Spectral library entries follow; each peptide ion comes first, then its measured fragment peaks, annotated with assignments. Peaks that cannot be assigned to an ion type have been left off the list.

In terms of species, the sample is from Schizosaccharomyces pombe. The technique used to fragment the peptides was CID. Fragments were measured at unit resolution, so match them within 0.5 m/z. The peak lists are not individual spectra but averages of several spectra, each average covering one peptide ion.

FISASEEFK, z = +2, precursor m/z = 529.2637
233.20	19 "a2+"
261.10	15 "b2+"
294.20	2 "y2+"
348.10	2 "b3+"
401.20	2 "b4-H2O+"
639.30	6 "y5+"
710.30	5 "y6+"
711.40	2 "y6+ isotope"
764.30	2 "b7+"
779.30	3 "y7-H2O+"
797.20	100 "y7+"
798.30	18 "y7+ isotope"
ID confidence: 99%